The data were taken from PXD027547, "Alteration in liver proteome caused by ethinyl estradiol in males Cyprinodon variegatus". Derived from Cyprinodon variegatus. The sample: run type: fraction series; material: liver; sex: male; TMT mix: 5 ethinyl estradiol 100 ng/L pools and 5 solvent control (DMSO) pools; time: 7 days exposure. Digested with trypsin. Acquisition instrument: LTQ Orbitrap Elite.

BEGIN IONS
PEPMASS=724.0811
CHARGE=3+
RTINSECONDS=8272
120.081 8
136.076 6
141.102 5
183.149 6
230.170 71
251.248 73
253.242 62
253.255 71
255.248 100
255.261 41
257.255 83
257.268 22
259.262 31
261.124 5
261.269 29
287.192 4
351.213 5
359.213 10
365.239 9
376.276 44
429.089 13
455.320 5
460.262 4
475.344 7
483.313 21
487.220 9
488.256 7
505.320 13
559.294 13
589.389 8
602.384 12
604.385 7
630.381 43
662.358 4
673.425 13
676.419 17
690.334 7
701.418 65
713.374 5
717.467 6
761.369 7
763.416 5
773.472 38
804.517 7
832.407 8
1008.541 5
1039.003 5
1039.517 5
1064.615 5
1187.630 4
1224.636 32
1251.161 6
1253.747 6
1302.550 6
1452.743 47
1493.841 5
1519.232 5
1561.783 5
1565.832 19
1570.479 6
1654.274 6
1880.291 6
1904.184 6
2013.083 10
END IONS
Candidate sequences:
1. (tmt)-GPVFAPPYEPLPSNVK(tmt) | 99%
Modified residues: a TMT 6/10/11-plex tag on the N-terminus and a TMT 6/10/11-plex tag on K16
Molecular formula: C98[13C]8H162N20[15N]2O26
Precursor mass error: -1.2 ppm
Bond coverage: 10 of 15
Interpreted peaks: 376.276 [y1+], 475.344 [y2+], 589.389 [y3+], 676.419 [y4+], 773.472 [y5+], 287.192 [b1+], 483.313 [b3+], 630.381 [b4+], 701.418 [b5+], 1187.630 [b9+], 455.320 [a3+], 602.384 [a4+], 673.425 [a5+], 487.220 [internal-PPYE], 120.081 [immonium F], 136.076 [immonium Y], 230.170 [tag ion]